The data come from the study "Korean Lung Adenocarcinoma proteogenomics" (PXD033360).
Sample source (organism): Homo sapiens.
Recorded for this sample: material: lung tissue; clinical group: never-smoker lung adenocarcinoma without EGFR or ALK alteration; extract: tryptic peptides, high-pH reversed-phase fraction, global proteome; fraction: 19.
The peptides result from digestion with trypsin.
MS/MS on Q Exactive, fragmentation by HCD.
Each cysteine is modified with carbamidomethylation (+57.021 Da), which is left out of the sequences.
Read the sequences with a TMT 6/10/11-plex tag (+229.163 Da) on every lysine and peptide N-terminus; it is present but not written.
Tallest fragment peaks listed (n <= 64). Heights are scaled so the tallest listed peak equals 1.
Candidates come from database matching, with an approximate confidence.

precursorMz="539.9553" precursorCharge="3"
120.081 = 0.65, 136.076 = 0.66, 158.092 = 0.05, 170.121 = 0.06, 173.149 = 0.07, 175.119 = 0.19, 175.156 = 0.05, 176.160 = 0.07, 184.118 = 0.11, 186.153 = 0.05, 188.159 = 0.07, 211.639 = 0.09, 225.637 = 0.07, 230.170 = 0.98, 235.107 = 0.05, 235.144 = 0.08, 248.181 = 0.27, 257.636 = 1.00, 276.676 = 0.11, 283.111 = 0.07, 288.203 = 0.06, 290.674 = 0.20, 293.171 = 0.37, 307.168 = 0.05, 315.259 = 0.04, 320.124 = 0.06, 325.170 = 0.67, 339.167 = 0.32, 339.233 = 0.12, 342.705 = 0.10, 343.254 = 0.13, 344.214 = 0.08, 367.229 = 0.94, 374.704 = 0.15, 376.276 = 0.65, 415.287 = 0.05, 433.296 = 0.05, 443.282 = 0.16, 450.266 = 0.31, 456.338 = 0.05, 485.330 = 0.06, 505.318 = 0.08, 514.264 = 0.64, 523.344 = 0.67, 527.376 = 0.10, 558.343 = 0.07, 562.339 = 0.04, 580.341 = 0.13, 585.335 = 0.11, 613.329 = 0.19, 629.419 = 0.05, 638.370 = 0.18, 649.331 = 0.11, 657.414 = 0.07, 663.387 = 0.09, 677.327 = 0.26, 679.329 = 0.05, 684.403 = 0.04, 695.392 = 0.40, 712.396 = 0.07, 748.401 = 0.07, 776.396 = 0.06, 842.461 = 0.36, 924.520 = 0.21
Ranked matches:
* HM[+15.9949]YVFGDFK | 0.99
PTMs: oxidation on M2
Molecular formula: C71[13C]8H114N14[15N]2O18S
Share of listed intensity explained: 66%
Bond coverage: 8 of 8
From protein: Endoplasmic reticulum resident protein 44 (ERP44, Q9BS26)
Taxon: Homo sapiens
Precursor neutral mass: 1616.844 Da
Peak labels:
b2^2 257.64
intact tag 230.17
b1 367.23
y2 523.34
Y immonium 136.08
y1 376.28
F immonium 120.08
b2 514.26
y4 695.39
y5 842.46
b3^2 339.17
b2-64 450.27
b3 677.33
b3-64 613.33
y3 638.37
a1 339.23
a3 649.33
b1^2 184.12
b4-64 712.40
a4 748.40
b4 776.40
FGD internal 320.12